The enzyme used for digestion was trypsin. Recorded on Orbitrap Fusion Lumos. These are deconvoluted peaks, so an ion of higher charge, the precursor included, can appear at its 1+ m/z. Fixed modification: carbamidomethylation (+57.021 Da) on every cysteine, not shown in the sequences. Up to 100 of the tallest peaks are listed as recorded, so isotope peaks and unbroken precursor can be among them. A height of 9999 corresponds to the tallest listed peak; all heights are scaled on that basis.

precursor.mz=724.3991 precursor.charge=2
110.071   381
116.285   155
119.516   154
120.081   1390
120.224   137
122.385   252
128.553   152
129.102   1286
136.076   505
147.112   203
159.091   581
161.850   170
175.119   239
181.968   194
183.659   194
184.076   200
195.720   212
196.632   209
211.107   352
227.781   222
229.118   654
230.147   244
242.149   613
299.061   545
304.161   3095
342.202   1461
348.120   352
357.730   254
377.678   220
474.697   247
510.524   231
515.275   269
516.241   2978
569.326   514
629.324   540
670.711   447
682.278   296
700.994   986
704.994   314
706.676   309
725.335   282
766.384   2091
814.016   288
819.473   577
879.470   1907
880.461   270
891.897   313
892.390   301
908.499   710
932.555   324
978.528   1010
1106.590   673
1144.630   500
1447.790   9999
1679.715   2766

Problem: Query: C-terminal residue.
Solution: It is arginine (R).

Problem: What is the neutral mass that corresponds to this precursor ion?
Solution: The expression (m/z − 1.00728) × 2 evaluates to 1446.784 Da.

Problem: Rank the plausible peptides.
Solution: (+42.01)-SVLQVLHIPDER
Assignment confidence: almost certain

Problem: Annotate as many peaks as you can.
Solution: 110.071 is H immonium | 175.119 is y1 | 211.107 is b2-H2O | 229.118 is b2 | 242.149 is LQ internal | 304.161 is y2 | 342.202 is b3 | 516.241 is y4 | 569.326 is b5 | 629.324 is y5 | 766.384 is y6 | 819.473 is b7 | 879.470 is y7 | 932.555 is b8 | 978.528 is y8 | 1106.590 is y9 | 1144.630 is b10 | 1447.790 is precursor

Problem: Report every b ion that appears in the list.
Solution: b2, b3, b5, b7, b8 and b10.

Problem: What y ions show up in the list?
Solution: y1, y2, y4, y5, y6, y7, y8 and y9.

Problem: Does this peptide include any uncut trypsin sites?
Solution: No site was missed.